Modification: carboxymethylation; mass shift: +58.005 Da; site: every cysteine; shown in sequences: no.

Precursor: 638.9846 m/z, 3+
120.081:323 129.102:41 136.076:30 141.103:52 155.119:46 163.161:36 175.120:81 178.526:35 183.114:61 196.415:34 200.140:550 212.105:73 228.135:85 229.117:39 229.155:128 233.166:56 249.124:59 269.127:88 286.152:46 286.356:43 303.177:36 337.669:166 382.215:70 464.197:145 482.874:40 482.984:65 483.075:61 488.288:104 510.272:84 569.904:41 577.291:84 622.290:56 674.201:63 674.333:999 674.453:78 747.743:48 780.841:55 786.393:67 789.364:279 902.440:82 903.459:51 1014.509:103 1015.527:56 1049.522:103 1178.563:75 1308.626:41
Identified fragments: 120.081 [immonium F] | 175.120 [y1] | 200.140 [a2] | 212.105 [internal PN] | 228.135 [b2] | 269.127 [internal PNG] | 286.152 [y2-NH3] | 303.177 [y2] | 337.669 [y5++] | 464.197 [y3] | 510.272 [internal PNGLQ] | 577.291 [y4] | 674.333 [y5] | 789.364 [y6] | 902.440 [y7] | 1049.522 [y8] | 1178.563 [y9]
Putative peptide: NIPNGLQEFLDPLCQR - confident, 99%
Monoisotopic mass: 1913.9305 Da
Intensity explained: 67%
Backbone bonds with an ion: 10 of 15
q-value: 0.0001
Protein's organism: Homo sapiens
Order not shown by the fragments: N1-I2, P3-Q7

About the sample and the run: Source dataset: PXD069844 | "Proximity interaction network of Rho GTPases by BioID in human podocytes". Organism: Homo sapiens. Sample conditions: material: immortalized podocytes, streptavidin pulldown; treatment: BioID bait Cdc42; genotype: wild type. Proteins were digested with trypsin. Mass spectrometer used: Orbitrap Fusion.